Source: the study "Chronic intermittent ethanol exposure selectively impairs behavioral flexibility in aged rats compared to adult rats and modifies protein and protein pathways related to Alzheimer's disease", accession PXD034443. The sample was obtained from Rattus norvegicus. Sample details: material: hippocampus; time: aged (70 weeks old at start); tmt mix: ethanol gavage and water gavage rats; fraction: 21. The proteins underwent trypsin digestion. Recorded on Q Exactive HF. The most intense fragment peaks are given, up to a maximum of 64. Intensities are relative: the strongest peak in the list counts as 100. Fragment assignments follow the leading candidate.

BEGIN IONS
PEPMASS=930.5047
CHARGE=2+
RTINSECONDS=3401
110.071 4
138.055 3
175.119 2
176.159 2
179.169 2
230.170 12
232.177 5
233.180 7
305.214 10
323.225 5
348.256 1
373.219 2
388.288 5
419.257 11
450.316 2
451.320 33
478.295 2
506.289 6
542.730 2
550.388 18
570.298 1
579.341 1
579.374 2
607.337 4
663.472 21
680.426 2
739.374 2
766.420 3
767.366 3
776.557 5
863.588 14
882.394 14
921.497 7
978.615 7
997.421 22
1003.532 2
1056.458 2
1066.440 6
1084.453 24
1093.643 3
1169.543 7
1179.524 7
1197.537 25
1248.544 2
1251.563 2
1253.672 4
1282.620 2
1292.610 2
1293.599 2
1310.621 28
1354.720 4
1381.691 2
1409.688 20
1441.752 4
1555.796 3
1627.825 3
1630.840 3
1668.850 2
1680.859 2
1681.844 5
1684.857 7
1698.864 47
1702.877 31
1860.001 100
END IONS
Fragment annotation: y1 +K[+304.2071] at 451.320, y2 +V at 550.388, y3 +L at 663.472, y4 +I at 776.557, y5 +S at 863.588, y6 +D at 978.615, y7 +D at 1093.643, y8 +C[+57.0215] at 1253.672, y9 +T at 1354.720, y10 +S at 1441.752, b1 +[+304.2071]-N at 419.257, b2 +S at 506.289, b3 +T at 607.337, b4 +C[+57.0215] at 767.366, b5 +D at 882.394, b6 +D at 997.421, b7 +S at 1084.453, b8 +I at 1197.537, b9 +L at 1310.621, b10 +V at 1409.688, b7-H2O at 1066.440, b8-H2O at 1179.524, b9-H2O at 1292.610, b9-NH3 at 1293.599, a2 at 478.295, a3 at 579.341, a4 at 739.374, a7 at 1056.458, a8 at 1169.543, a9 at 1282.620, a10 at 1381.691, parent-H2O^2 at 921.497, parent at 1860.001, tag ion at 305.214
Proposed peptide: [+304.2071]-NSTC[+57.0215]DDSILVK[+304.2071], secure, 99%
Molecular formula: C66[13C]14H136N16[15N]4O27S
Monoisotopic mass: 1858.9956 Da
Error: -0.4 ppm
Cleavages seen: 10 of 10
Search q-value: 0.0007
Taxon: Rattus norvegicus
Stretches of unproven order: none